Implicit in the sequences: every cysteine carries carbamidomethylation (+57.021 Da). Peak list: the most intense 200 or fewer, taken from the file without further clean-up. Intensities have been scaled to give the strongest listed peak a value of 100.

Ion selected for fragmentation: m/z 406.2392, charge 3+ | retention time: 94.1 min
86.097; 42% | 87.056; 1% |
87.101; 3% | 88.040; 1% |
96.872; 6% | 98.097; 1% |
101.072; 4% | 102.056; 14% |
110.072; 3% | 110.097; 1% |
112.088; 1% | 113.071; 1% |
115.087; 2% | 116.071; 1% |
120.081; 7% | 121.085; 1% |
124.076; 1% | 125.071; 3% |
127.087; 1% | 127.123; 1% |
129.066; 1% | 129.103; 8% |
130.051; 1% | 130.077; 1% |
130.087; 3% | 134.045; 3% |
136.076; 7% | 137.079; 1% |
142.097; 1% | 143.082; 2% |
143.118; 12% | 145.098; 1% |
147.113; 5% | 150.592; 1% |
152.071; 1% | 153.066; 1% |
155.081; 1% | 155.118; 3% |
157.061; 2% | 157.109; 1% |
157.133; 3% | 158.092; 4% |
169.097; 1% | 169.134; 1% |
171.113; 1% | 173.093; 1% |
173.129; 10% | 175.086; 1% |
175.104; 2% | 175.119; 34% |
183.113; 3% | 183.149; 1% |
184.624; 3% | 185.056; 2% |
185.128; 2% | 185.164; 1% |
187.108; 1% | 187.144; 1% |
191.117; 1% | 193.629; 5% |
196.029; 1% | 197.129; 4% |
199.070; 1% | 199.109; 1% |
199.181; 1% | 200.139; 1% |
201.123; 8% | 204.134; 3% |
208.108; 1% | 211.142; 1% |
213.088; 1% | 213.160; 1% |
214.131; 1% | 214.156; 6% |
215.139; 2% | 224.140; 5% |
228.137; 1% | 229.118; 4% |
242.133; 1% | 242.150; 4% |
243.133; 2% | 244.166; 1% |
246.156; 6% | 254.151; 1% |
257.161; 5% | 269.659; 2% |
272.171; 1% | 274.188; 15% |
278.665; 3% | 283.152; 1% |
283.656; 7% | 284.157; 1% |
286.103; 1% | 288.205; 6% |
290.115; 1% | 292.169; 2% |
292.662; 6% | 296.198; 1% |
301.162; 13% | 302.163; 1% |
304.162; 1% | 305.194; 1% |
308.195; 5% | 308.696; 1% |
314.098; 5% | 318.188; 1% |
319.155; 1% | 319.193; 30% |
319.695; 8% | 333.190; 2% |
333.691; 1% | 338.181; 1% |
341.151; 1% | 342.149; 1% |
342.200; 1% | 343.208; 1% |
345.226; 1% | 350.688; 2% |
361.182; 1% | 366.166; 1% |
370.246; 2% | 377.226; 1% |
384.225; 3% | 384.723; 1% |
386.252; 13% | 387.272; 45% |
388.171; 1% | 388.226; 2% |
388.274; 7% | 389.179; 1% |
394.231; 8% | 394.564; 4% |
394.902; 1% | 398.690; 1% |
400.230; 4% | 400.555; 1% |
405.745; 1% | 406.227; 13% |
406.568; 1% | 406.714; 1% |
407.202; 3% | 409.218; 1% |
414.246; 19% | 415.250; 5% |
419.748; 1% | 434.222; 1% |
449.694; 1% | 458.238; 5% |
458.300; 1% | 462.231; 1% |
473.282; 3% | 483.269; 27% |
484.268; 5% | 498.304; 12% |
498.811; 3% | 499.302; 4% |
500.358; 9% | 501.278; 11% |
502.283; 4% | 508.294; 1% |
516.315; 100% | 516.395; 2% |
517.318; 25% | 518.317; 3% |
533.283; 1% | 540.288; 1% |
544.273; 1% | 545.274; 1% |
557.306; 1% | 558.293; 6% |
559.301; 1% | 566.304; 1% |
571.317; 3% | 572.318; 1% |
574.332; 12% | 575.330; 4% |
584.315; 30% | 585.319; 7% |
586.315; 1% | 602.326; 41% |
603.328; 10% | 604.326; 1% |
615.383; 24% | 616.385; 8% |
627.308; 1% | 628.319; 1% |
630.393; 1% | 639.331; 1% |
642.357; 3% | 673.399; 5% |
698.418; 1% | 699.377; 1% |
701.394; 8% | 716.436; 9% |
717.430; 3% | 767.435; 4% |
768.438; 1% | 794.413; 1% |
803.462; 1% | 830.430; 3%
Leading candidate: RGSISTVELVR
P(correct): 99%
Alternatives: none
Formula: C51H93N17O17 | Monoisotopic mass: 1215.6935 Da | Precursor error: +1.8 ppm | Intensity explained: 64% | Precursor neutral mass: 1215.696 Da | Residues whose order the peaks leave open: R1-G2
Marked peaks:
  516.315 y4
  387.272 y3
  86.097 immonium L/I
  602.326 b6
  175.119 y1
  584.315 b6-H2O
  483.269 b5-H2O
  517.318 y4 M+1
  615.383 y5
  414.246 b4
  274.188 y2
  102.056 immonium E
  386.252 a4
  301.162 b3
  574.332 a6
  498.304 y4-H2O
  501.278 b5
  173.129 internal-SI-CO
  603.328 b6 M+1
  716.436 y6
  616.385 y5 M+1
  701.394 b7
  201.123 internal-SI
  388.274 y3 M+1
  585.319 b6-H2O M+1
  292.662 b6-H2O++
  257.161 y2-NH3
  415.250 b4 M+1
  308.195 y5++
  484.268 b5-H2O M+1
  673.399 a7
  575.330 a6 M+1
  158.092 y1-NH3
  400.230 p-H2O+++
  229.118 internal-VE
  502.283 b5 M+1
  183.113 internal-SI-H2O
  830.430 b8
  473.282 a5
  87.101 immonium L/I M+1
  518.317 y4 M+2
  243.133 internal-EL
  215.139 internal-EL-CO
  370.246 y3-NH3
  342.200 internal-VEL
  185.164 internal-LV-CO
  214.131 b2
  803.462 y7
  698.418 y6-H2O
  112.088 immonium R-NH3
  213.160 internal-LV
  604.326 b6 M+2
  308.696 y5++ M+1
  283.152 b3-H2O
  157.109 y1-H2O
  302.163 b3 M+1

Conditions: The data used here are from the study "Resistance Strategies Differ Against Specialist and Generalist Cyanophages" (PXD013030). The peptides come from proteins digested with trypsin. Instrument: Q Exactive, HCD.